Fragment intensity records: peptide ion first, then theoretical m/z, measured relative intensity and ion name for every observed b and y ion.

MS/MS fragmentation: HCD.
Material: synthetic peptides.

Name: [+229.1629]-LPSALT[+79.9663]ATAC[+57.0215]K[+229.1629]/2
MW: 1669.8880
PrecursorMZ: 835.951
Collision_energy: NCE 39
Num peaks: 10
343.254 100 b1
376.276 54 y1
440.307 3 b2
527.339 10 b3
536.306 27 y2
598.376 16 b4
607.344 24 y3
708.391 24 y4
711.460 6 b5
779.428 21 y5

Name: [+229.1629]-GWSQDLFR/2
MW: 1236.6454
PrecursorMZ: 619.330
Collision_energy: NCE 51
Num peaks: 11
175.119 100 y1
287.192 54 b1
322.187 14 y2
435.271 38 y3
473.271 33 b2
550.298 3 y4
560.303 25 b3
678.357 2 y5
688.362 11 b4
765.389 3 y6
803.389 35 b5

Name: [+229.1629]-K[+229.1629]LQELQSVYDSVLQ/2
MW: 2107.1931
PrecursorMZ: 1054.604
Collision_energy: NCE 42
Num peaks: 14
147.076 39 y1
260.160 23 y2
587.428 44 b1
643.398 100 b7^2
692.932 15 b8^2
700.512 14 b2
774.464 3 b9^2
828.571 17 b3
831.977 17 b10^2
957.613 31 b4
1070.697 17 b5
1198.756 13 b6
1285.788 8 b7
1384.856 1 b8

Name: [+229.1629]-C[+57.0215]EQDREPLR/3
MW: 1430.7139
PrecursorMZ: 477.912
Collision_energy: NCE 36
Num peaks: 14
175.119 100 y1
288.203 8 y2
335.703 62 y5^2
385.256 85 y3
390.201 30 b1
457.246 10 y7^2
459.719 35 b5^2
514.298 25 y4
519.243 40 b2
524.240 50 b6^2
572.766 48 b7^2
629.308 55 b8^2
647.302 10 b3
762.329 25 b4

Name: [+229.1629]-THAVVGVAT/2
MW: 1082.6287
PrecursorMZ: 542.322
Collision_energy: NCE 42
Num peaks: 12
120.066 10 y1
191.103 7 y2
319.695 32 b4^2
331.218 8 b1
369.229 6 b5^2
397.740 12 b6^2
468.277 61 b2
539.314 100 b3
638.382 36 b4
737.451 10 b5
794.472 24 b6
893.541 1 b7